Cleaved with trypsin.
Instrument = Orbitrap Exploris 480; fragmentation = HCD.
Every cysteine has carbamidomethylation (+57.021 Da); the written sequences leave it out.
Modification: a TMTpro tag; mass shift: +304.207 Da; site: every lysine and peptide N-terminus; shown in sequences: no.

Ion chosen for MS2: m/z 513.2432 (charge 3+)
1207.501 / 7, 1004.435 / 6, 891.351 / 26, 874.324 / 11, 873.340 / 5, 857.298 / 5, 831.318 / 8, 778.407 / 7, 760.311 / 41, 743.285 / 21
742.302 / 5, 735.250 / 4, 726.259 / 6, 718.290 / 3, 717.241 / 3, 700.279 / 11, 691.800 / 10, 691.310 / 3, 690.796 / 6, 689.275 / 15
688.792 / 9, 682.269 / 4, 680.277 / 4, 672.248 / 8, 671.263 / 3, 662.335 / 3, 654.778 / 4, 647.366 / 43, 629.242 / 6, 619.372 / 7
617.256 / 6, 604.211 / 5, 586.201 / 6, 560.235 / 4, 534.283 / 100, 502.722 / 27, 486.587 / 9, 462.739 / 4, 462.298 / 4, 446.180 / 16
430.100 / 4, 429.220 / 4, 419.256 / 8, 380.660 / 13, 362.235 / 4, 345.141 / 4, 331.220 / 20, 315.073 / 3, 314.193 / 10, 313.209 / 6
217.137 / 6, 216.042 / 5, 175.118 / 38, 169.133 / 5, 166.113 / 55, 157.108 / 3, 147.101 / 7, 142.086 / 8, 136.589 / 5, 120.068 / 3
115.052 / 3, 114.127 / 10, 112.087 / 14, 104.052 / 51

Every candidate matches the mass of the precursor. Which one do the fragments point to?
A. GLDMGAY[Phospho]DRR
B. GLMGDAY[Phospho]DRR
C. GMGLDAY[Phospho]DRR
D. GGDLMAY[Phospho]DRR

Chosen: D (GGDLMAY[Phospho]DRR).

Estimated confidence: very strong
Peak assignments:
m/z 534.283: b3
m/z 166.113: y2(2+)
m/z 104.052: imm M
m/z 647.366: b4
m/z 760.311: y5
m/z 175.118: y1
m/z 502.722: y7(2+)
m/z 891.351: y6
m/z 743.285: y5-NH3
m/z 331.220: y2
m/z 446.180: y6(2+)
m/z 689.275: y4
m/z 112.087: imm R-NH3
m/z 380.660: y5(2+)
m/z 874.324: y6-NH3
m/z 314.193: y2-NH3
m/z 419.256: b2
m/z 672.248: y4-NH3
m/z 778.407: b5
m/z 1207.501: b8
m/z 619.372: a4
m/z 1004.435: y7
m/z 586.201: int. AY[Phospho]DR
m/z 313.209: y2-H2O
m/z 216.042: imm Y(ph)
m/z 742.302: y5-H2O
m/z 873.340: y6-H2O
m/z 429.220: y3-NH3
m/z 362.235: b1
m/z 345.141: y4(2+)
m/z 430.100: int. AY[Phospho]D
m/z 560.235: y8(2+)
m/z 315.073: int. AY[Phospho]
m/z 157.108: y1-H2O
m/z 671.263: y4-H2O